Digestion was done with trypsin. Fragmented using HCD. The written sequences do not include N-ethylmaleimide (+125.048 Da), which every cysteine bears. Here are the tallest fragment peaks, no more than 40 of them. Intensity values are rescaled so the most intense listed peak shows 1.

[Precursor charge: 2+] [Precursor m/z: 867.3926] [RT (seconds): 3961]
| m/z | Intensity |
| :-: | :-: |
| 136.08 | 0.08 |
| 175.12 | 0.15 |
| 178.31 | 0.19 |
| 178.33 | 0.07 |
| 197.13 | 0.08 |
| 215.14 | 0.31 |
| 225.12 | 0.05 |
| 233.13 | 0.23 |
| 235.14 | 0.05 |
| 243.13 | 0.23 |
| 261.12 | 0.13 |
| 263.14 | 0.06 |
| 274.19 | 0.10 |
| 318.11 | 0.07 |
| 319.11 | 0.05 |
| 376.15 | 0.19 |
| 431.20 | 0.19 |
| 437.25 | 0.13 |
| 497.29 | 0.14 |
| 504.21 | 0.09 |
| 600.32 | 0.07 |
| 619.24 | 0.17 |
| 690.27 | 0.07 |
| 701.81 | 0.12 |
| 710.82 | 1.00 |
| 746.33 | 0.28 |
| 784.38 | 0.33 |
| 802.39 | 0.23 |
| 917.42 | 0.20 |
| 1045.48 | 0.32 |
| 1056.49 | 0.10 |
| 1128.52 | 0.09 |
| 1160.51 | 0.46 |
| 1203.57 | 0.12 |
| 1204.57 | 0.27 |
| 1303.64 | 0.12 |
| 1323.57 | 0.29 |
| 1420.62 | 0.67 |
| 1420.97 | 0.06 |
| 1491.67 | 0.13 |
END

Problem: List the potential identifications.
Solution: {"ELAPYDQDW[Oxidation]YYVR": 0.90}

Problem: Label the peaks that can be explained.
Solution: [(175.12, "y1"), (274.19, "y2"), (437.25, "y3"), (600.32, "y4"), (802.39, "y5"), (917.42, "y6"), (1045.48, "y7"), (1160.51, "y8"), (1323.57, "y9"), (1420.62, "y10"), (710.82, "y10++"), (1491.67, "y11"), (746.33, "y11++"), (243.13, "b2"), (701.81, "y10-H2O++"), (225.12, "b2-H2O"), (215.14, "a2"), (233.13, "PY-CO internal"), (261.12, "PY internal"), (263.14, "YV internal"), (318.11, "DW[Oxidation] internal"), (376.15, "PYD internal"), (504.21, "PYDQ internal"), (619.24, "PYDQD internal"), (136.08, "imm. Y")]

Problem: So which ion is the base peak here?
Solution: That peak, m/z 710.82, is y10++: the last 10 residues (PYDQDWYYVR), charge 2+.

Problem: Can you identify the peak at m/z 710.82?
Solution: The peak at m/z 710.82 belongs to y10++, i.e. the last 10 residues (PYDQDWYYVR), charge 2+.

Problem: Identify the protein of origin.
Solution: RHTO0S04e11188g1_1 (RHTO0S_04e11188g, A0A061AQF6, Rhodotorula toruloides), residues 42 to 54 (not unique: other genes encoding it, 2).

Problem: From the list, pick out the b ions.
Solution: b2.